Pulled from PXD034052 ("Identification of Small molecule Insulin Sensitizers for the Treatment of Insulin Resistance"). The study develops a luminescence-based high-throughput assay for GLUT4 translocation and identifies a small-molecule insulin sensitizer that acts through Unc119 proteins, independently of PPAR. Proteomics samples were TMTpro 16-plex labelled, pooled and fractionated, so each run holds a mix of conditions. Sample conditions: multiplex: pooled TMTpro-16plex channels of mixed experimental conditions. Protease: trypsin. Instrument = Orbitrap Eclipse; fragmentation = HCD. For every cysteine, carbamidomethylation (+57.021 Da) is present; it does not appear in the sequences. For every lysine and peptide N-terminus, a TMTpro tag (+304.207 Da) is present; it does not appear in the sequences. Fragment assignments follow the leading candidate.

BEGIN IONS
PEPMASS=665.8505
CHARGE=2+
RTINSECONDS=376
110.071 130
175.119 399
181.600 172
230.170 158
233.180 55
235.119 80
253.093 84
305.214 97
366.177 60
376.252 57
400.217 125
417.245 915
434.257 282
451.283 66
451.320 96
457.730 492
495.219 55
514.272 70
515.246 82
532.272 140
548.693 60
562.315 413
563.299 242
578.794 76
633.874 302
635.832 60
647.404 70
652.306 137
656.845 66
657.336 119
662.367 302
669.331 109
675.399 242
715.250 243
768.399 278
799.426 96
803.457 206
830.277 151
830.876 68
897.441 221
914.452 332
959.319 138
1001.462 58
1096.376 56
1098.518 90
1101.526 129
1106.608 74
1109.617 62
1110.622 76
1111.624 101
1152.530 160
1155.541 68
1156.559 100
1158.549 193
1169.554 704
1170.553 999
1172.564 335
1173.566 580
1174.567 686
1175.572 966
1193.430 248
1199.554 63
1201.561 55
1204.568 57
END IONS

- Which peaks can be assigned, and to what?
  immonium H (110.071), y1 (175.119), tag ion (305.214), int. EVH (366.177), b4^2 (400.217), y3 (417.245), b1 (434.257), b5^2 (457.730), int. HDLE (495.219), b6^2 (514.272), y4-NH3 (515.246), y4 (532.272), b2 (563.299), b7^2 (578.794), y5-NH3 (652.306), parent-H2O^2 (656.845), parent-NH3^2 (657.336), b3 (662.367), y5 (669.331), y6 (768.399), b4 (799.426), y7 (897.441), b5 (914.452)

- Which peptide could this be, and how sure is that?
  {"EEVHDLER": 0.99}

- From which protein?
  Nucleosome assembly protein 1-like 4 (Nap1l4, Q78ZA7), residues 86 to 93 (other genes whose proteins hold it: 1).